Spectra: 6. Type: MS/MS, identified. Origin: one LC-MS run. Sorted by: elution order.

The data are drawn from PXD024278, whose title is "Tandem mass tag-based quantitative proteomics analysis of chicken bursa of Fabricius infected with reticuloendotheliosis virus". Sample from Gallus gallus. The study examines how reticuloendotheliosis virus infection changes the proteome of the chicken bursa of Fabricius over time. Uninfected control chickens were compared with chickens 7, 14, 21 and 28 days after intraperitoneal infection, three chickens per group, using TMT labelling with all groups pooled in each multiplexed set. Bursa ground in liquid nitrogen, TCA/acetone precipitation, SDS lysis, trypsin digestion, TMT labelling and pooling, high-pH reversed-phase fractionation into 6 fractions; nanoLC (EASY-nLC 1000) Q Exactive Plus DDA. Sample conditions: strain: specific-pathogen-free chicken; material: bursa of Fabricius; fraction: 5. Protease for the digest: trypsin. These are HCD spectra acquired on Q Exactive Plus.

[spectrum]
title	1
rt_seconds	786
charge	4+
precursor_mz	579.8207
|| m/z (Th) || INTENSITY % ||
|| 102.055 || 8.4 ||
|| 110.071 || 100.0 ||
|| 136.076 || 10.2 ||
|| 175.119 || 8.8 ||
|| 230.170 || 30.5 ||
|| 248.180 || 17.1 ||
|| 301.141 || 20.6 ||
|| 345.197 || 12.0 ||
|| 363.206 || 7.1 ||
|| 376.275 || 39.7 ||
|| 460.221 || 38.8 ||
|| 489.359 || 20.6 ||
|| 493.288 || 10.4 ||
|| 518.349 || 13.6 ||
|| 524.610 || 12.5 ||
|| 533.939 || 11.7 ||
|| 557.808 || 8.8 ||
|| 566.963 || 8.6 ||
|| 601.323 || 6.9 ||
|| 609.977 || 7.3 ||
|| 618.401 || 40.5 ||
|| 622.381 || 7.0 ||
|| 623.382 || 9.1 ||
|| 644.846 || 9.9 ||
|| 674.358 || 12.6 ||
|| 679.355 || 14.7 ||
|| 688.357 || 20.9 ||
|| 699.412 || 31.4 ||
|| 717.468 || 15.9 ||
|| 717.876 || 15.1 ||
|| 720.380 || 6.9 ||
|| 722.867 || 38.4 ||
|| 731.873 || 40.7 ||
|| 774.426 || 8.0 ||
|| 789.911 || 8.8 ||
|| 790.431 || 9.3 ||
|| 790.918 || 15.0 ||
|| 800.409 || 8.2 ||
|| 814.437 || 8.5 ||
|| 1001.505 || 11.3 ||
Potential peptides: {"[TMT6plex]-GK[TMT6plex]PEDESSSSHVEIK[TMT6plex]": "near certain"}
Annotation:
110.071	immonium H
731.873	b10^2+
618.401	y3
376.275	y1
722.867	b10-H2O^2+
230.170	intact tag
688.357	b9^2+
489.359	y2
717.468	y4
679.355	b9-H2O^2+
533.939	b11^3+
493.288	b5^2+
644.846	b8^2+
557.808	b6^2+
566.963	b12^3+
102.055	immonium E
800.409	b11^2+
609.977	b13^3+
601.323	b7^2+

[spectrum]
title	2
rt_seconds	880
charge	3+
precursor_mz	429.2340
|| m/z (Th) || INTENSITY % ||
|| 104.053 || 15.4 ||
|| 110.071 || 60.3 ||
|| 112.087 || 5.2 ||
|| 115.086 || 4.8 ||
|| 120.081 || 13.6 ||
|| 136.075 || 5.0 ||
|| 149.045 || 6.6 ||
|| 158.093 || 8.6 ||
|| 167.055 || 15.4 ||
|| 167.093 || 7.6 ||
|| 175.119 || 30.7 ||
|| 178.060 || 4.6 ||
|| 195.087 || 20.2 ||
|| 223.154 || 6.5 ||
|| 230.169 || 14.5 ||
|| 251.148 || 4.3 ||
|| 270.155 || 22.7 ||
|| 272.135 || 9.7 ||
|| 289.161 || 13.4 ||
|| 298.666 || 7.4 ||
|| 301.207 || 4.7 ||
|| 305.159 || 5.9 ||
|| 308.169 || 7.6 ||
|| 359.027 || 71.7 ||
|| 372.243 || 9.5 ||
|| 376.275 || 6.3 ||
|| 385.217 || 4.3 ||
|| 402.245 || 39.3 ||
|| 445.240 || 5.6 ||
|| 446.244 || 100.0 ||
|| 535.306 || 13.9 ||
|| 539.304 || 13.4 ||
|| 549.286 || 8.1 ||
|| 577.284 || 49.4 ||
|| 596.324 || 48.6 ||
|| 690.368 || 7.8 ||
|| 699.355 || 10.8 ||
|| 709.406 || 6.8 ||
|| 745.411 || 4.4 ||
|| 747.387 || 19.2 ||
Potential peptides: {"[TMT6plex]-TDMIGHINR": "near certain"}
Annotation:
446.244	b2
110.071	immonium H
577.284	b3
596.324	y5
402.245	y3
175.119	y1
270.155	y4^2+
195.087	internal-GH
747.387	b5
104.053	immonium M
230.169	intact tag
539.304	y4
289.161	y2
272.135	y2-NH3
158.093	y1-NH3
549.286	a3
690.368	b4
308.169	internal-IGH
167.093	internal-GH-CO
298.666	y5^2+
709.406	y6
223.154	internal-HI-CO
112.087	immonium R-NH3
251.148	internal-HI
385.217	y3-NH3

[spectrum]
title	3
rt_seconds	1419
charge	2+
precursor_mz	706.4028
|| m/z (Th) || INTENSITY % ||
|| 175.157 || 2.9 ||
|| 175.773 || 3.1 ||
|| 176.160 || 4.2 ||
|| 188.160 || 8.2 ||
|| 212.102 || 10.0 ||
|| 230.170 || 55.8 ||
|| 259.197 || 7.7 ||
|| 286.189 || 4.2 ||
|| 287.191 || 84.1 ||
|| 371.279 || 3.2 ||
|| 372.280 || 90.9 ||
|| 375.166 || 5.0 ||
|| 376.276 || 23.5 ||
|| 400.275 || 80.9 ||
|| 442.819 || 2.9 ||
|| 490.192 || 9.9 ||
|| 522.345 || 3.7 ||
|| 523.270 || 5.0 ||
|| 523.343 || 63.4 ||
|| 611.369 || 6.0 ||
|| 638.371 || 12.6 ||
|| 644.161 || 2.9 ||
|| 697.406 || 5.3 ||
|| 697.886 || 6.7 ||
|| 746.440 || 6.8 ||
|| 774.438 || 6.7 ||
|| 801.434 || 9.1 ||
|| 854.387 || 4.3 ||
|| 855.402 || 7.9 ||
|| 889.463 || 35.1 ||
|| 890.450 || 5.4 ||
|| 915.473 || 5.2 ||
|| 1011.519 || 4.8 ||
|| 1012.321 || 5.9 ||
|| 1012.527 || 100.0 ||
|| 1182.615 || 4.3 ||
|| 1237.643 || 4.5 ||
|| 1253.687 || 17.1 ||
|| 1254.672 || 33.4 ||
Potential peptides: {"[TMT6plex]-GIPNYDFK[TMT6plex]": "near certain"}
Annotation:
1012.527	y6
372.280	a2
287.191	b1
400.275	b2
523.343	y2
230.170	intact tag
889.463	b6
376.276	y1
638.371	y3
212.102	internal-PN
490.192	internal-PNYD
801.434	y4
259.197	a1
746.440	a5
774.438	b5
697.886	parent-NH3^2+
611.369	b4
915.473	y5
375.166	internal-PNY

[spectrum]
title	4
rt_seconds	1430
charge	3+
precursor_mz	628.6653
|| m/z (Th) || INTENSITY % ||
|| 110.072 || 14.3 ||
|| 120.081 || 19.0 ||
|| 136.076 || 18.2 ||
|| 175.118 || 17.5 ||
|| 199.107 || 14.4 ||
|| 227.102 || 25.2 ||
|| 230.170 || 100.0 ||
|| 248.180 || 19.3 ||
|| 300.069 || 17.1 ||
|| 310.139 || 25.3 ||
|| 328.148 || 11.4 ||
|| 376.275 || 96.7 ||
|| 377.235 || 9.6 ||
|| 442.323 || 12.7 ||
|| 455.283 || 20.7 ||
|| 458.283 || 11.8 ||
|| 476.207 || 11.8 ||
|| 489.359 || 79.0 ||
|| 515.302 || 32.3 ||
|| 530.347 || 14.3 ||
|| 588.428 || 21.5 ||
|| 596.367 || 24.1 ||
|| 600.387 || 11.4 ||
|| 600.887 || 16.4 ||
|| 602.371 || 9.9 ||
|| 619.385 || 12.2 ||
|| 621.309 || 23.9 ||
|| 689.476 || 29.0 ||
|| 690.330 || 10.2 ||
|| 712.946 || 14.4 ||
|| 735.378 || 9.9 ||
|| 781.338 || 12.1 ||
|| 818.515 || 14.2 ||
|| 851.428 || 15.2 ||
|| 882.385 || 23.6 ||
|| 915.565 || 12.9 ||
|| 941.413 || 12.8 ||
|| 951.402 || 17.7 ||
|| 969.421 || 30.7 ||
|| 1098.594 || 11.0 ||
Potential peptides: {"[TMT6plex]-FEDC[Carbamidomethyl]TSPETVIK[TMT6plex]": "near certain"}
Annotation:
230.170	intact tag
376.275	y1
489.359	y2
969.421	b6
689.476	y4
310.139	internal-PET-H2O
227.102	internal-PE
621.309	b3
882.385	b5
588.428	y3
120.081	immonium F
951.402	b6-H2O
199.107	internal-PE-CO
818.515	y5
915.565	y6
781.338	b4
458.283	y6^2+
328.148	internal-PET
377.235	b1

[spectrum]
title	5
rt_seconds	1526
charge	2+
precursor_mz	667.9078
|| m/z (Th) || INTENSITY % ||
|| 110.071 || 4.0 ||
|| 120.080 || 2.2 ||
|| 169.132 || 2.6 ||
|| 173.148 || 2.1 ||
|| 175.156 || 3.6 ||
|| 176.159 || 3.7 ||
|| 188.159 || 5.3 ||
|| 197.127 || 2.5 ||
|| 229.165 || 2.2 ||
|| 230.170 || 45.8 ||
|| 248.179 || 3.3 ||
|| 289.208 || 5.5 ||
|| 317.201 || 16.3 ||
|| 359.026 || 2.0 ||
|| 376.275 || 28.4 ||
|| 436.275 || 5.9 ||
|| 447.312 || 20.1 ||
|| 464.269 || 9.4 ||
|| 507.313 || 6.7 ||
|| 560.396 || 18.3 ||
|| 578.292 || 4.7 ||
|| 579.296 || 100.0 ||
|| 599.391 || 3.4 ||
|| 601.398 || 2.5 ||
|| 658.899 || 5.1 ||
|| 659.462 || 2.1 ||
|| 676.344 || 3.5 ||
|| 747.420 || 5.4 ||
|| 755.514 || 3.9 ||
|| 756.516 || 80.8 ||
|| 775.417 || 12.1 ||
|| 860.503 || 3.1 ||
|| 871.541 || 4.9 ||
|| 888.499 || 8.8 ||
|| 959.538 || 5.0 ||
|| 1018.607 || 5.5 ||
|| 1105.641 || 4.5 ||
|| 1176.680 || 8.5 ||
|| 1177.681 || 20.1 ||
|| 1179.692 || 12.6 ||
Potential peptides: {"[TMT6plex]-SFDPVLAK[TMT6plex]": "near certain"}
Annotation:
579.296	b3
756.516	y5
230.170	intact tag
376.275	y1
447.312	y2
560.396	y3
317.201	b1
775.417	b5
464.269	b2
888.499	b6
436.275	y6^2+
289.208	a1
1018.607	y7
747.420	a5
658.899	parent-H2O^2+
959.538	b7
871.541	y6
676.344	b4
860.503	a6
169.132	internal-PV-CO
197.127	internal-PV
120.080	immonium F
659.462	y4

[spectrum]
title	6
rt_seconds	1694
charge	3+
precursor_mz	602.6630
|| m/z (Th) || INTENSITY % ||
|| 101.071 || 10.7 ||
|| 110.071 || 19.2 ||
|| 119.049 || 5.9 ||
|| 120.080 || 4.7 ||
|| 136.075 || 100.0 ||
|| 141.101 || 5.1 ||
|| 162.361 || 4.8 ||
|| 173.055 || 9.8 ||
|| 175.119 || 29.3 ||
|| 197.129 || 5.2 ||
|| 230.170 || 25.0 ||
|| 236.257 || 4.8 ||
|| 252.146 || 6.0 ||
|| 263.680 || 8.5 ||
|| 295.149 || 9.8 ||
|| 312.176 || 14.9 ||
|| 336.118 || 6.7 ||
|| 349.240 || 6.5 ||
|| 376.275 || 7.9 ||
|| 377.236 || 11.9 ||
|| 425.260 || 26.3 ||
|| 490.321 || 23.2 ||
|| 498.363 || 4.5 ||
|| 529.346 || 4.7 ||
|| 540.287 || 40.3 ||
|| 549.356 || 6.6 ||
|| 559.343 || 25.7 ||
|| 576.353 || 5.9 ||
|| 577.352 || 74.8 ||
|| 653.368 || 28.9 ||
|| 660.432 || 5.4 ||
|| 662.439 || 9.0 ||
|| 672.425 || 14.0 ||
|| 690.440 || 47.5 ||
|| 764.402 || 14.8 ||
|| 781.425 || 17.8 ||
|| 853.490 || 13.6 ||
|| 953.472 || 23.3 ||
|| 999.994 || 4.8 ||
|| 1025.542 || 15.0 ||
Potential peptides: {"[TMT6plex]-FLSLYGDQIDIHR": "near certain"}
Annotation:
136.075	immonium Y
577.352	b3
690.440	b4
540.287	y4
175.119	y1
653.368	y5
425.260	y3
559.343	b3-H2O
230.170	intact tag
953.472	y8
490.321	b2
110.071	immonium H
781.425	y6
1025.542	b7
312.176	y2
764.402	y6-NH3
672.425	b4-H2O
853.490	b5
377.236	b1
101.071	immonium Q
173.055	internal-GD
295.149	y2-NH3
662.439	a4
336.118	internal-YGD
549.356	a3
349.240	a1
120.080	immonium F